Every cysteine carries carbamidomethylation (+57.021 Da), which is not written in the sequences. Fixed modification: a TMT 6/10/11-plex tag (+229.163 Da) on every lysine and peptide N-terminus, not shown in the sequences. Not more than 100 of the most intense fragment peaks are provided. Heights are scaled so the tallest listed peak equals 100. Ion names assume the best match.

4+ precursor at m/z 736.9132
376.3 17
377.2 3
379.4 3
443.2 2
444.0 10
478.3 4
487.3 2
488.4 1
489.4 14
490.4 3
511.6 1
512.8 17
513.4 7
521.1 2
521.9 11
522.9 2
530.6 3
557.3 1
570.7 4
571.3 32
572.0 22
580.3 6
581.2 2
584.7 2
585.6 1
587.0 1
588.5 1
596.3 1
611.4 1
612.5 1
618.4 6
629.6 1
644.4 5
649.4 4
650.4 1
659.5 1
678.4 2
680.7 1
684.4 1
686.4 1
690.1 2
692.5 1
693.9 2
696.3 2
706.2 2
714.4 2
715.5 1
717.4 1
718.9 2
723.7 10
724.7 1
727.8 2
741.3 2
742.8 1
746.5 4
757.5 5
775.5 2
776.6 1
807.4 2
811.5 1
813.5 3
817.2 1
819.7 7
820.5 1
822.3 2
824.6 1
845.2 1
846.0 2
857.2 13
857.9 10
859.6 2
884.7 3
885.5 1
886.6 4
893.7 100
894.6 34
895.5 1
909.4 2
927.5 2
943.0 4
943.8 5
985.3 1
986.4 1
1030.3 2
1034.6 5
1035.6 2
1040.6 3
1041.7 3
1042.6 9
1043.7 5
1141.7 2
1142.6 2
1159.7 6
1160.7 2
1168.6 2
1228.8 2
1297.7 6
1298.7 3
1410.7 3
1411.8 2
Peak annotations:
y1 +K 376.3
y2 +L 489.4
y3 +E 618.4
y4 +Q 746.5
y13++ 893.7
y16++ +SSV 1030.3
b5 757.5
b6 +E 886.6
b6++ 444.0
b9 +SSV 1159.7
b8-H2O 1042.6
b9-H2O 1141.7
b17-H2O++ 1034.6
y1 isotope 377.2
y2 isotope 490.4
b9-H2O isotope 1142.6
b9 isotope 1160.7
Best hit: EITAIESSVPCQLLESVLQELK - 99%
Molecular formula: C124[13C]8H224N28[15N]2O42S
Theoretical neutral mass: 2943.6244 Da
Precursor error: -0.2 ppm
Protein: Nuclear pore complex protein Nup155 (NUP155, O75694)
Precursor neutral mass: 2943.624 Da
Order not shown by the fragments: E1-I5, S7-V9, P10-L18

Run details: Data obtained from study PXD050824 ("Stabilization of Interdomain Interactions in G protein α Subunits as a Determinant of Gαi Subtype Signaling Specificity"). Organism of origin: Homo sapiens. The proteins underwent trypsin digestion. Recorded with CID fragmentation (instrument: Orbitrap Fusion). MS2 resolution: low (0.5 m/z tolerance).